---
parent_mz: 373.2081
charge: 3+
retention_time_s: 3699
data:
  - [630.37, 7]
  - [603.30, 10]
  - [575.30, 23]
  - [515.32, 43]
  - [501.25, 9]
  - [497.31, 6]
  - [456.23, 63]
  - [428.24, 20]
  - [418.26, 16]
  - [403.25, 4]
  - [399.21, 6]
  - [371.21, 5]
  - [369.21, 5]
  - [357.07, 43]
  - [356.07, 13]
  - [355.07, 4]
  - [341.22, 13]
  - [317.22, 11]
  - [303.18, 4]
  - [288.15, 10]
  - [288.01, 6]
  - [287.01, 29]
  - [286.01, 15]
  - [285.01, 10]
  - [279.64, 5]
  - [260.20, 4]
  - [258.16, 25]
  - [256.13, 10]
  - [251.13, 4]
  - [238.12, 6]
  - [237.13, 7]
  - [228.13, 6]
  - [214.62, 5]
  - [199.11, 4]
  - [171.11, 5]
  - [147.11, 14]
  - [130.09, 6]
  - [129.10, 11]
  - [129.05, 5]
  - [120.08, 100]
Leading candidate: GRGGAGFPTGLK (0.99)
Modified residues: none
Molecular formula: C49H80N16O14
Theoretical neutral mass: 1116.6040 Da
Precursor mass error: -1.4 ppm
Residues the ladder does not order: G1-A5
Peak identities:
| m/z | ion |
|---|---|
| 147.11 | y1 +K |
| 260.20 | y2 +L |
| 317.22 | y3 +G |
| 418.26 | y4 +T |
| 515.32 | y5 +P |
| 258.16 | y5^2 |
| 399.21 | b5 |
| 456.23 | b6 +G |
| 603.30 | b7 +F |
| 129.10 | y1-18 |
| 130.09 | y1-17 |
| 497.31 | y5-18 |
| 371.21 | a5 |
| 575.30 | a7 |
| 171.11 | int(GL) |
| 199.11 | int(PT) |
| 238.12 | int(PTG-18) |
| 256.13 | int(PTG) |
| 369.21 | int(PTGL) |
| 120.08 | imm(F) |

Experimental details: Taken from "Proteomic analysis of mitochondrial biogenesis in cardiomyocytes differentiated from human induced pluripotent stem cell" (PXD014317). Organisms in this study: Homo sapiens and Mus musculus. The sample: material: heart; time: adult (90 days); extract: mitochondria-enriched protein extract. Protease used: trypsin. MS instrument: Q Exactive.